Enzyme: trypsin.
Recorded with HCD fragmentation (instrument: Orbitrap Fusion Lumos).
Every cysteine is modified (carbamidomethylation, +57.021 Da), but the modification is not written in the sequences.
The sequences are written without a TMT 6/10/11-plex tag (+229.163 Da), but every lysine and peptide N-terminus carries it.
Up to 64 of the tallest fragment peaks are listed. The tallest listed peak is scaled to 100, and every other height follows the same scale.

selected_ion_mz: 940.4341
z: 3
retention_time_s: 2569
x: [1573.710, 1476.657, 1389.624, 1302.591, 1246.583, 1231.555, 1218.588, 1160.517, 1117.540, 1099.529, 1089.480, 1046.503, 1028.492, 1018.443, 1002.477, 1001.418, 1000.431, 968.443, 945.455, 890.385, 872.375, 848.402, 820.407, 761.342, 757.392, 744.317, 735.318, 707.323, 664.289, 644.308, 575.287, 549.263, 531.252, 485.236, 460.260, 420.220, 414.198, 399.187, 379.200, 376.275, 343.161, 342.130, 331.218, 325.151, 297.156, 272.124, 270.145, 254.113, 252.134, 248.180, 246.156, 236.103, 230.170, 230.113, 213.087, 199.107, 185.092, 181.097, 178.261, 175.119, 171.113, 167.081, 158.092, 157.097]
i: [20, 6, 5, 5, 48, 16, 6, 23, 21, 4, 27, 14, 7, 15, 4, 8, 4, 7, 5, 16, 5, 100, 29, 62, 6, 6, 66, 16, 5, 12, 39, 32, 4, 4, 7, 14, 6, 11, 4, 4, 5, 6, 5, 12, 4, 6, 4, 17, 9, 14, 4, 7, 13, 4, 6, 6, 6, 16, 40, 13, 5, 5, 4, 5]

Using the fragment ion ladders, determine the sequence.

From precursor m/z 940.4341 and charge 3+, the neutral mass comes to 2818.280 Da.

The y series is read from the C-terminus and starts from water plus a proton (19.018):
y1 175.119: +156.101 = R
y2 246.156: +71.037 = A
y4 420.220: +174.064 = perhaps S + S
y5 549.263: +129.043 = E
y6 664.289: +115.026 = D
y7 761.342: +97.053 = P
y8 890.385: +129.043 = E
y9 1018.443: +128.058 = Q
y10 1089.480: +71.037 = A
y11 1160.517: +71.037 = A
y12 1231.555: +71.038 = A
y13 1302.591: +71.036 = A
y14 1389.624: +87.033 = S
y15 1476.657: +87.033 = S
y16 1573.710: +97.053 = P
Subtract the last y ion from the whole peptide (MH+): 1245.58 = an unassigned stretch

b series | from N-terminus | start H+ (1.007):
b1 331.218: +330.211 = T with the terminal +229.16
b2 460.260: +129.042 = E
b3 575.287: +115.027 = D
b4 735.318: +160.031 = C(+57.02)
b5 848.402: +113.084 = L/I
b6 945.455: +97.053 = P
b7 1046.503: +101.048 = T
b8 1117.540: +71.037 = A
b9 1246.583: +129.043 = E

Reading, N- to C-terminus: TEDCLPTAEPSSAAAAQEPDE[174.064]AR (unresolved stretches are given as masses). L stands for leucine or isoleucine, which have the same mass.

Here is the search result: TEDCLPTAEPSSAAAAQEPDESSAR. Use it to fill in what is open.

174.064 = SS (calculated 174.064)
The peptide's calculated mass is 2818.277 Da.

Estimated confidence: confident
Ions assigned: [(157.097, "int. PS-CO"), (158.092, "y1-NH3"), (167.081, "int. PS-H2O"), (171.113, "int. PT-CO"), (175.119, "y1"), (181.097, "int. PT-H2O"), (185.092, "int. PS"), (199.107, "int. PT"), (213.087, "int. PD"), (230.113, "int. SAA"), (230.170, "tag ion"), (246.156, "y2"), (252.134, "int. PTA-H2O"), (254.113, "int. PSS-H2O"), (270.145, "int. PTA"), (272.124, "int. PSS"), (331.218, "b1"), (342.130, "int. EPD"), (343.161, "int. PSSA"), (399.187, "int. PTAE"), (414.198, "int. PSSAA"), (420.220, "y4"), (460.260, "b2"), (485.236, "int. PSSAAA"), (531.252, "y5-H2O"), (549.263, "y5"), (575.287, "b3"), (664.289, "y6"), (707.323, "a4"), (735.318, "b4"), (744.317, "y7-NH3"), (761.342, "y7"), (820.407, "a5"), (848.402, "b5"), (872.375, "y8-H2O"), (890.385, "y8"), (945.455, "b6"), (1000.431, "y9-H2O"), (1001.418, "y9-NH3"), (1018.443, "y9"), (1028.492, "b7-H2O"), (1046.503, "b7"), (1089.480, "y10"), (1099.529, "b8-H2O"), (1117.540, "b8"), (1160.517, "y11"), (1218.588, "a9"), (1231.555, "y12"), (1246.583, "b9"), (1302.591, "y13"), (1389.624, "y14"), (1476.657, "y15"), (1573.710, "y16")]